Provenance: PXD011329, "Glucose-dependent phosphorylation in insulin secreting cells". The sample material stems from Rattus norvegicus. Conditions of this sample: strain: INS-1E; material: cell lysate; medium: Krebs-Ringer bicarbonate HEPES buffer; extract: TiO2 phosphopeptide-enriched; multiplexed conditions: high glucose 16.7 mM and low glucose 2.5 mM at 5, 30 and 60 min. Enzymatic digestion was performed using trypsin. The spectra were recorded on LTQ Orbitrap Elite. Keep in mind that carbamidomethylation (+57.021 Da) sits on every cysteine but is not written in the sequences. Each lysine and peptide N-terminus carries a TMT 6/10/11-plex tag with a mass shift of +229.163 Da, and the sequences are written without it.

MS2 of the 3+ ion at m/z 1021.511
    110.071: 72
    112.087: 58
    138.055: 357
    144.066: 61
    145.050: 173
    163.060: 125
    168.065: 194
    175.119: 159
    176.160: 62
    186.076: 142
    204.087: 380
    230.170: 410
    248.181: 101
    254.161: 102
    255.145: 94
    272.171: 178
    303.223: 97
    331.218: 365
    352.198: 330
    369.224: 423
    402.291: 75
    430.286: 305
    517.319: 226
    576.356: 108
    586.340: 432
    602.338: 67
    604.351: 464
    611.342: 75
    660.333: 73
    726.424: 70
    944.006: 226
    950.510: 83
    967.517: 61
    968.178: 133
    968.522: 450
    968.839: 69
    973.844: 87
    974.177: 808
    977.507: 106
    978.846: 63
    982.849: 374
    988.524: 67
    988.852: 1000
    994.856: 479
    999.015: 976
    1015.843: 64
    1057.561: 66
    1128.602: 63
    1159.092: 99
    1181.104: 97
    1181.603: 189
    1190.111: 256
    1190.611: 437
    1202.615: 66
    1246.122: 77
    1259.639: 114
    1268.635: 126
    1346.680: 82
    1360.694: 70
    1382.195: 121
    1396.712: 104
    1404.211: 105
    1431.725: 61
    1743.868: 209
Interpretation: TVSSPPTS[Phospho]PRPGSAATMASSTSNIVPPR
Est. probability: 95%
Mods: phosphorylation on S8 | Calculated mass: 3061.5107 Da | Intensity explained: 56% | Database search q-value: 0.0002 | Order not fixed by the main ion series: P5-S8, P9-R10, P11-A14, S19-V25
Peak annotations:
112.09 R-NH3 immonium
175.12 y1
230.17 intact tag
254.16 y2-H2O
255.15 y2-NH3
272.17 y2
303.22 a1
331.22 b1
352.20 y3-NH3
369.22 y3
402.29 a2
430.29 b2
517.32 b3
576.36 a4
586.34 b4-H2O
604.35 b4
611.34 b10-H3PO4^2
660.33 b10^2
968.52 b8-H3PO4
988.85 precursor-H3PO4^3
999.02 y20^2
1015.84 precursor-NH3^3
1057.56 y10
1128.60 y11
1181.10 y24-H3PO4^2
1181.60 y24-H3PO4^2 M+1
1259.64 y12
1360.69 y13
1431.73 y14
1743.87 y18